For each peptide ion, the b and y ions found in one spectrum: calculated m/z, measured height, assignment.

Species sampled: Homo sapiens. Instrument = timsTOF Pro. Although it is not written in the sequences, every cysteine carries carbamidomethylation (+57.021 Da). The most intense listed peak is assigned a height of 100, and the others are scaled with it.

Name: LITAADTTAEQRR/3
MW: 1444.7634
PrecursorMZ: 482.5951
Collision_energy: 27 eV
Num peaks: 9
227.175 48 b2
431.230 44 y7++
524.263 74 y9++
559.781 71 y10++
610.305 100 y11++
659.358 16 y5
666.847 52 y12++
760.406 12 y6
861.454 18 y7

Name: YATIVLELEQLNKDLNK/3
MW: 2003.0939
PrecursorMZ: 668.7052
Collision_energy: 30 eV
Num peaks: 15
336.155 71 b3
374.240 93 y3
489.267 68 y4
548.308 40 b5
617.362 48 y5
672.362 93 y11++
728.904 79 y12++
731.405 67 y6
778.438 100 y13++
834.980 97 y14++
844.489 29 y7
885.504 51 y15++
921.023 81 y16++
972.547 48 y8
1101.590 33 y9

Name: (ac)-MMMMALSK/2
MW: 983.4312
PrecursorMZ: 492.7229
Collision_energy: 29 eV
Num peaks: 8
234.145 59 y2
305.099 90 b2
347.229 17 y3
418.266 25 y4
549.307 100 y5
567.180 33 b4
680.347 48 y6
811.387 20 y7

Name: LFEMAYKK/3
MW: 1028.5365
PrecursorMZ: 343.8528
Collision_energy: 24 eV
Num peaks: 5
275.208 28 y2
438.271 34 y3
509.308 100 y4
640.349 40 y5
769.391 24 y6

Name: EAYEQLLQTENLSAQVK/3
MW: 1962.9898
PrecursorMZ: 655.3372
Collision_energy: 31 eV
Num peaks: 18
246.181 31 y2
364.150 26 b3
374.240 71 y3
445.277 73 y4
493.193 53 b4
532.309 100 y5
615.838 55 y11++
621.251 63 b5
645.393 37 y6
672.380 20 y12++
734.336 62 b6
759.436 12 y7
847.420 58 b7
888.479 38 y8
975.478 35 b8
989.526 40 y9
1076.526 30 b9
1117.585 48 y10

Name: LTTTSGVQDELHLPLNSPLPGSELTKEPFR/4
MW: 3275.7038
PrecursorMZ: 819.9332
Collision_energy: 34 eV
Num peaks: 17
417.234 49 b4
419.240 23 y3
504.266 34 b5
548.283 80 y4
582.306 57 y10++
630.833 52 y11++
660.356 32 b7
676.378 48 y5
698.359 58 b13++
735.901 54 y13++
777.425 55 y6
779.417 100 y14++
941.507 65 y17++
952.492 53 b18++
998.049 49 y18++
1260.658 41 y11
1282.627 31 b12

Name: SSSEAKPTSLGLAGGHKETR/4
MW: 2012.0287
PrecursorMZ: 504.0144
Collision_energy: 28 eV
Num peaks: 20
295.643 100 b6++
392.707 77 y7++
405.209 85 y3
428.225 68 y8++
462.183 53 b5
484.767 82 y9++
513.278 90 y10++
533.304 41 y4
569.820 73 y11++
613.336 71 y12++
670.363 77 y5
712.386 74 y14++
727.385 38 y6
784.406 62 y7
811.952 46 y16++
855.443 44 y8
875.411 42 b9
968.527 72 y9
1025.549 7 y10
1326.712 74 y13

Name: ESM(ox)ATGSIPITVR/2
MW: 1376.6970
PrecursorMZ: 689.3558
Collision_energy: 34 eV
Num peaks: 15
274.187 57 y2
364.117 66 b3
375.235 62 y3
435.154 49 b4
488.319 55 y4
536.202 35 b5
585.372 58 y5
593.224 32 b6
680.256 34 b7
698.456 99 y6
785.488 43 y7
793.340 38 b8
842.509 68 y8
943.557 70 y9
1014.594 100 y10